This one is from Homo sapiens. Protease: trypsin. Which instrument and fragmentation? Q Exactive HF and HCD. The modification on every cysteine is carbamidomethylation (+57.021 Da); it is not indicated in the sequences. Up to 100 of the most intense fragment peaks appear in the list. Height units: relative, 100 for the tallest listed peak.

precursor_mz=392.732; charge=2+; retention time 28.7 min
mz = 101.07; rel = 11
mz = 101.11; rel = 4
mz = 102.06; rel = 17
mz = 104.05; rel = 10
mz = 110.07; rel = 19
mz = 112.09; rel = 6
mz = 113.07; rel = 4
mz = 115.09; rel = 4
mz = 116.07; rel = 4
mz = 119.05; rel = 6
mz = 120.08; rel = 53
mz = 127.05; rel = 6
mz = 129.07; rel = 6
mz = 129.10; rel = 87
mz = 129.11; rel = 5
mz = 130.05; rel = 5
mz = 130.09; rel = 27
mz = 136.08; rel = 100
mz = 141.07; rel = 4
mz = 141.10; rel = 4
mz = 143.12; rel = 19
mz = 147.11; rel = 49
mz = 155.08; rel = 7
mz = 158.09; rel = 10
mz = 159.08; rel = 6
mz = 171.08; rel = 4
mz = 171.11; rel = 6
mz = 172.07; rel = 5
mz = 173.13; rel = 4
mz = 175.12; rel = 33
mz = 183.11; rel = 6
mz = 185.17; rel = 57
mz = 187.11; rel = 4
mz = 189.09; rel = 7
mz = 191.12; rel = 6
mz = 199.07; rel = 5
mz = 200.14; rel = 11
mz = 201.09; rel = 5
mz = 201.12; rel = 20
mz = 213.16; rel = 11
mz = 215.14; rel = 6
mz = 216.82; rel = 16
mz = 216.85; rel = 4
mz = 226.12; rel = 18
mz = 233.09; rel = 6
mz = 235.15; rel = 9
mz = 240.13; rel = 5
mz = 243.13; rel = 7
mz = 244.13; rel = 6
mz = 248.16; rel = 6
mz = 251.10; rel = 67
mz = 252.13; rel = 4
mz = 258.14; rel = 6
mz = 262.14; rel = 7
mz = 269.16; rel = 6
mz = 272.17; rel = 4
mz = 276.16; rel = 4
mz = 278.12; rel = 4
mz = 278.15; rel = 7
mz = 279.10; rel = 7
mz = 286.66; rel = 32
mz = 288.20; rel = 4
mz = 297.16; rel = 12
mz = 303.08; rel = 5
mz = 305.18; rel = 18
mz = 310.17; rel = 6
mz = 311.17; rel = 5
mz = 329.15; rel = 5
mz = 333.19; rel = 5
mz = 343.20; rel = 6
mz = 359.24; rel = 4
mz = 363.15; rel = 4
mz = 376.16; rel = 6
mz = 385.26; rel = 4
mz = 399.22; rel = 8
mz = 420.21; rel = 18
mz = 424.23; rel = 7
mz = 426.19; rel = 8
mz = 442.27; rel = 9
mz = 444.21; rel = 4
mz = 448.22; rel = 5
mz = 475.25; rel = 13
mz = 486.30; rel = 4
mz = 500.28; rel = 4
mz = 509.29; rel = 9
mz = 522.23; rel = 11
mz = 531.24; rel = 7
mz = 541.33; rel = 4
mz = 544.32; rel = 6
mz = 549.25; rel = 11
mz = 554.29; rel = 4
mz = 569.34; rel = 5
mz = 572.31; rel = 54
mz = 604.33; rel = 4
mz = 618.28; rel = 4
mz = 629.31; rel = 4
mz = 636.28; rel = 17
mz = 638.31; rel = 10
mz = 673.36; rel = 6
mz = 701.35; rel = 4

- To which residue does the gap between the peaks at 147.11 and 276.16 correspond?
  Delta = 129.05; match: glutamate (E) (residue mass 129.04).

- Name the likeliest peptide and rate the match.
  1) VIPGAAEK [98%]

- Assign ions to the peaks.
  147.11 -> y1, 276.16 -> y2, 475.25 -> y5, 572.31 -> y6, 286.66 -> y6²⁺, 213.16 -> b2, 129.10 -> y1-H2O, 130.09 -> y1-NH3, 258.14 -> y2-H2O, 554.29 -> y6-H2O, 185.17 -> a2, 226.12 -> internal-PGA, 297.16 -> internal-PGAA, 329.15 -> internal-GAAE, 101.11 -> imm(K), 102.06 -> imm(E)
Likely co-fragmented peptide: AKIEVSEDGTK [z=3] - 200.14 -> b2, 248.16 -> y2, 305.18 -> y3, 420.21 -> y4, 442.27 -> b4, 541.33 -> b5, 549.25 -> y5, 636.28 -> y6